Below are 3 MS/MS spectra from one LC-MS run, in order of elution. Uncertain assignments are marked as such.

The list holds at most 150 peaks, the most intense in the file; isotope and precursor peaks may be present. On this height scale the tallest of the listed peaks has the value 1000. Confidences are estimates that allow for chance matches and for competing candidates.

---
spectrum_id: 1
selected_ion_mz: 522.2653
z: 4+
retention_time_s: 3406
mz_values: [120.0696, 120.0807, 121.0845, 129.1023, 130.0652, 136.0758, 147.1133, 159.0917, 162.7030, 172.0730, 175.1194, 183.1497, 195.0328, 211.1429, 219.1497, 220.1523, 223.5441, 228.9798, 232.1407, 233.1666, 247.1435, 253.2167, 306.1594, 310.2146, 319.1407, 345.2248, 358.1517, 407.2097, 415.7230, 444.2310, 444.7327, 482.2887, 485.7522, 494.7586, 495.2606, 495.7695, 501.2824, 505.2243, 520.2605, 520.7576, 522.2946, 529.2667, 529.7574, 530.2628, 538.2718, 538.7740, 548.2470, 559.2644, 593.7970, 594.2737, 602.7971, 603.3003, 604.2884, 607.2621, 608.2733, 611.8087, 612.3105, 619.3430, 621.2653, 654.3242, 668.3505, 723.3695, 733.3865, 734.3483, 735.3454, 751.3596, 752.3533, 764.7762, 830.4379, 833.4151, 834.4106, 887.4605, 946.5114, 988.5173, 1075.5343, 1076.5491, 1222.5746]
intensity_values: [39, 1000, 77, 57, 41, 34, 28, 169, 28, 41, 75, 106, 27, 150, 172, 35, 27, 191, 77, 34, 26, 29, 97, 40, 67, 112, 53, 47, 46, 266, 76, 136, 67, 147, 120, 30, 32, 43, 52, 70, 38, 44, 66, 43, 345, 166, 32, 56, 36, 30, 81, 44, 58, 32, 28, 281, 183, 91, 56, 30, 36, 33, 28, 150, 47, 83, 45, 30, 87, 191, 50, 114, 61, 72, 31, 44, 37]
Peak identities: -
Best hit: unidentified

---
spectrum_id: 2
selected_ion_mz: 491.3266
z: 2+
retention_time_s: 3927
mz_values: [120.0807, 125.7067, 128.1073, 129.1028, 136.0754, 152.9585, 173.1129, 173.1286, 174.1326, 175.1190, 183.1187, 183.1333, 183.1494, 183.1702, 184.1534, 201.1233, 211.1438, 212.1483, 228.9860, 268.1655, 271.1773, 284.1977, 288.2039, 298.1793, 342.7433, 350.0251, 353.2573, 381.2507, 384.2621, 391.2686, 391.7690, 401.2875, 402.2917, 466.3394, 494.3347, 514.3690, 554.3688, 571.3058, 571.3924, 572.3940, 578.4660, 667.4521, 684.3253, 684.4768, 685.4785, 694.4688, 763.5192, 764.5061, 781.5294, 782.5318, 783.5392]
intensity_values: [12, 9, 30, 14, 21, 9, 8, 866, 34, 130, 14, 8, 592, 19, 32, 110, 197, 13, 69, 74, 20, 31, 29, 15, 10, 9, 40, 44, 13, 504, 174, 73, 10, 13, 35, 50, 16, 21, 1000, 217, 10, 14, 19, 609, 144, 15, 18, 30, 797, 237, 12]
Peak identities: [(175.12, "y1 +R"), (288.20, "y2 +L"), (401.29, "y3 +L"), (514.37, "y4 +L"), (571.39, "y5 +G"), (684.48, "y6 +L"), (342.74, "y6++"), (781.53, "y7 +P"), (391.27, "y7++"), (201.12, "b2 +SI"), (298.18, "b3 +P"), (271.18, "y2-NH3"), (384.26, "y3-NH3"), (554.37, "y5-NH3"), (667.45, "y6-NH3"), (764.51, "y7-NH3"), (173.13, "a2"), (183.15, "internal-IP-CO"), (211.14, "internal-IP"), (268.17, "internal-PLG"), (284.20, "internal-LGL"), (381.25, "internal-IPLG"), (494.33, "internal-PLGLL"), (174.13, "a2 M+1"), (184.15, "internal-IP-CO M+1"), (212.15, "internal-IP M+1"), (391.77, "y7++ M+1"), (402.29, "y3 M+1"), (572.39, "y5 M+1"), (685.48, "y6 M+1"), (782.53, "y7 M+1"), (783.54, "y7 M+2")]
Best hit: SIPLGLLLR
Reliability: very high, 98%
Lower-ranked matches: none close
Modified residues: none
Theoretical neutral mass: 980.6383 Da
Error: +0.4 ppm
Cleavages seen: 7 of 8
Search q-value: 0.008
Order not shown by the fragments: S1-I2

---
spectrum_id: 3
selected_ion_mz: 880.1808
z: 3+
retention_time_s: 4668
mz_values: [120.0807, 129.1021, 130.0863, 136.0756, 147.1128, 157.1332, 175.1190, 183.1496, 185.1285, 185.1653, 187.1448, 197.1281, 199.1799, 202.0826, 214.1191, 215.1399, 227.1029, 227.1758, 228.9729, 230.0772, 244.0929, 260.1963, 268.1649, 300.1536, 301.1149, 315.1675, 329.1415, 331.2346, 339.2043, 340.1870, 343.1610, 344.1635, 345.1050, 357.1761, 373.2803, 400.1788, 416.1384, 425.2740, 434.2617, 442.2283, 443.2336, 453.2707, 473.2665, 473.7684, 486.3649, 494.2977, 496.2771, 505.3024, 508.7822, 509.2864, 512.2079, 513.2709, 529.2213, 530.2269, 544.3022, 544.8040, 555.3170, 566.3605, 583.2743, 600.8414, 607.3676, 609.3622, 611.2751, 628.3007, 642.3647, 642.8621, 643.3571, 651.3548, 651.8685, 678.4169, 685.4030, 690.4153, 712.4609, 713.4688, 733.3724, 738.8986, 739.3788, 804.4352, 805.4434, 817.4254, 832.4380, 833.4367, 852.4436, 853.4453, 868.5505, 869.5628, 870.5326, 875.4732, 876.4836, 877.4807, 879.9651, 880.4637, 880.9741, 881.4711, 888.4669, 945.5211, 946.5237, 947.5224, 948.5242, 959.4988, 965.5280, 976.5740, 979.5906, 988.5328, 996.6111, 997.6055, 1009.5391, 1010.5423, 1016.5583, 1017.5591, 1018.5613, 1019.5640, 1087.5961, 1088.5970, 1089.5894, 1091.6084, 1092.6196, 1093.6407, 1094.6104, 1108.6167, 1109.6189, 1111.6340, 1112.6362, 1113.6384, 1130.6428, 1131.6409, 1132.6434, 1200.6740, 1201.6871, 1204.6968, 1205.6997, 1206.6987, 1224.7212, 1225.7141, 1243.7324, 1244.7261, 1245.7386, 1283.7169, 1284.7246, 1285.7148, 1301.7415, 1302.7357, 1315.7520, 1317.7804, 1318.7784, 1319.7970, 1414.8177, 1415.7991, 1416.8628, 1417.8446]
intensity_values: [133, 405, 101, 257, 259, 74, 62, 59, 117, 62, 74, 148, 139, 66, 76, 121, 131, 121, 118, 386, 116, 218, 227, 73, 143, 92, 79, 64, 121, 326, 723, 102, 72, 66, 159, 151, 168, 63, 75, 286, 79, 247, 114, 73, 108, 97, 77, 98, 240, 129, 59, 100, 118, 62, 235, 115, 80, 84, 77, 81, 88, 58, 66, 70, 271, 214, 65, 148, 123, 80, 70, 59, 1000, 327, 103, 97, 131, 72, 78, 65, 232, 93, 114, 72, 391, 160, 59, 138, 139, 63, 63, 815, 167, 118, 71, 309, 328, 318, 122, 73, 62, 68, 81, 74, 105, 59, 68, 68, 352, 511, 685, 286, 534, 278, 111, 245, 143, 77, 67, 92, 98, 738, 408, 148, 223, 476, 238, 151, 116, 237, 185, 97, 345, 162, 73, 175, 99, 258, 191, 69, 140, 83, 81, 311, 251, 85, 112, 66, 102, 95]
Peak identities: -
Best hit: no confident match

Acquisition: Sample details: organism: Metallosphaera javensis and Candidatus Micrarchaeota ARM-1; material: whole cells; treatment: co-culture with symbiont ARM-1. Protein cleavage by trypsin. Instrument: Orbitrap Exploris 480; fragmentation: HCD.